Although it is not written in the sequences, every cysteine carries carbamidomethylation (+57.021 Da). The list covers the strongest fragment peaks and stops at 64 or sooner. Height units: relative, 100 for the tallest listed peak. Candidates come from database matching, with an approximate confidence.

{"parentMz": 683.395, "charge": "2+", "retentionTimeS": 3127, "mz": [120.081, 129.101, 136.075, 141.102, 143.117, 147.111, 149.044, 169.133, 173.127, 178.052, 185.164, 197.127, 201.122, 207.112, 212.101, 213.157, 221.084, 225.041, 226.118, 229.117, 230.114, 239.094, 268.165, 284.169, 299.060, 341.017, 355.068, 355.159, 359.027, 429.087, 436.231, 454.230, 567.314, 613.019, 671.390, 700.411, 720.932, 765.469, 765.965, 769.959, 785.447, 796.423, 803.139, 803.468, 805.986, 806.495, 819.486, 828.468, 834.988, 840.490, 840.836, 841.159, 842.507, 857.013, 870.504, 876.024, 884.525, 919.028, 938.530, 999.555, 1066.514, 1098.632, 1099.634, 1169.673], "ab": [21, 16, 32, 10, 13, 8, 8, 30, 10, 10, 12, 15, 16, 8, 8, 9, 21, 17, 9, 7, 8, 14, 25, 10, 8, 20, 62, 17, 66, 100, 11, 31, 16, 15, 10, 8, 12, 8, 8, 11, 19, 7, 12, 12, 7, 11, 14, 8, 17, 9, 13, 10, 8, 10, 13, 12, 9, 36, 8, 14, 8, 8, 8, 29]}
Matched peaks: y1 +K = 147.111; y2 +H = 284.169; y6 = 700.411; y8 +AL = 884.525; y9 +D = 999.555; y10 +V = 1098.632; y11 +A = 1169.673; b2 +PV = 197.127; b3 +A = 268.165; y1-H2O = 129.101; a2 = 169.133; imm F = 120.081; y10 iso1 = 1099.634
Peptide call: PVAVDALAVFVHK
Probability correct: 99%
PTMs: none
Chemical formula: C65H104N16O16
Precursor neutral mass: 1364.775 Da

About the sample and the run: The peptides come from proteins digested with trypsin. The peptide ions were fragmented by HCD; the mass spectrometer was LTQ Orbitrap Elite.